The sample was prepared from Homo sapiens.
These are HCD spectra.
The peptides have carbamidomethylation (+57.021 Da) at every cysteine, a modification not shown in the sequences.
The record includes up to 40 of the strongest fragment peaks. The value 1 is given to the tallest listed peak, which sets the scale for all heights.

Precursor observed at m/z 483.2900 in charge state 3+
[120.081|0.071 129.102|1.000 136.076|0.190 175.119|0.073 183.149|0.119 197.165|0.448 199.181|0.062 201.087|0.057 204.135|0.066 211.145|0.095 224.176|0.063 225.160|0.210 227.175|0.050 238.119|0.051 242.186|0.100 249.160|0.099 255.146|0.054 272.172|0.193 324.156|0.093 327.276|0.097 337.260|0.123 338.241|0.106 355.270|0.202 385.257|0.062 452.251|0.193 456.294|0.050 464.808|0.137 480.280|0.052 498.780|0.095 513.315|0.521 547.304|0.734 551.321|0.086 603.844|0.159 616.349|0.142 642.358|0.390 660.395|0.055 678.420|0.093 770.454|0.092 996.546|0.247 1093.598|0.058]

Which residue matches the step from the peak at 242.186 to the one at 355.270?
Taking the difference yields 113.084, in agreement with leucine or isoleucine (L/I), residue mass 113.084.

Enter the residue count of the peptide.
The peptide is 13 residues long.

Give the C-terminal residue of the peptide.
Arginine, i.e. R.

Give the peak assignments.
547.30 (y10 2+); 513.32 (y5); 642.36 (y6); 996.55 (y9); 225.16 (b2-NH3); 355.27 (b3); 272.17 (y2); 452.25 (PPEK internal); 603.84 (y11 2+); 337.26 (b3-H2O); 183.15 (LP-CO internal); 338.24 (b3-NH3); 242.19 (b2); 327.28 (a3); 211.15 (LP internal); 498.78 (y9 2+); 324.16 (PPE internal); 678.42 (b6); 770.45 (y7); 175.12 (y1); 224.18 (b2-H2O); 385.26 (y3); 199.18 (IL-CO internal); 1093.60 (y10); 660.40 (y12 2+); 255.15 (y2-NH3); 227.18 (IL internal); 456.29 (y4)

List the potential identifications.
KILPPEKEGALPR [very likely, 90%]

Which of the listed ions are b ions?
b2, b3 and b6.

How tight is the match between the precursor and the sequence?
The theoretical m/z is 483.2926, which gives an error of -5.3 ppm.

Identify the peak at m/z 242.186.
The peak at m/z 242.186 is the ion b2, which here means the first 2 residues (KI), charge 1+.